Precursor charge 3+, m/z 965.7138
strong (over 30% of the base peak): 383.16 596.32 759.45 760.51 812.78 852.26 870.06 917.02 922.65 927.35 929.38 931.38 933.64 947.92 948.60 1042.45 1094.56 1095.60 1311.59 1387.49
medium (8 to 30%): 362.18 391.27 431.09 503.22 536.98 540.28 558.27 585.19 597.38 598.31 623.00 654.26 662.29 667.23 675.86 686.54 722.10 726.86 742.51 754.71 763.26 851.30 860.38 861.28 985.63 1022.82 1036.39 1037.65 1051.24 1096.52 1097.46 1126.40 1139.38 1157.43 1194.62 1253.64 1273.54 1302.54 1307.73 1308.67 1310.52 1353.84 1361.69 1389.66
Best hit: M(ox)KDEEYDDDDDNSNVD(cam)YYNVAHR
Estimated probability: 75%
Assigned peaks: 383.16: y3 | 391.27: b3 | 503.22: b4-NH3 | 596.32: y5 | 597.38: y5 iso1 | 759.45: y6 | 760.51: y6 iso1 | 812.78: y13^2 | 852.26: b14^2 | 870.06: y14^2 | 917.02: y22^3 | 922.65: y7 | 927.35: b7 | 1042.45: b8 or y17^2 | 1094.56: y8 | 1095.60: y8 iso1 | 1139.38: b9-H2O | 1157.43: b9 | 1307.73: y10 | 1308.67: y10 iso1 | 1310.52: y21^2 | 1387.49: b11

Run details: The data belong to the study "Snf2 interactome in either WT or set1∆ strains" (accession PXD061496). Species of origin: Saccharomyces cerevisiae. The study asks whether the histone H3K4 methyltransferase complex SET1C/COMPASS interacts with and methylates the SWI/SNF remodeler subunit Snf2 in vivo. GFP-tagged Snf2 was affinity-purified with GFP nanobodies from wild-type and set1 deletion yeast strains (three biological replicates each, plus untagged controls), and co-purifying proteins and modifications were identified by LC-MS/MS. Sample conditions: material: Snf2-GFP affinity purification; extract: GFP nanobody pull-down, in-gel trypsin digest. The peptides come from proteins digested with trypsin. Run on Orbitrap Fusion. The fragment scans are low resolution (about ±0.5 m/z).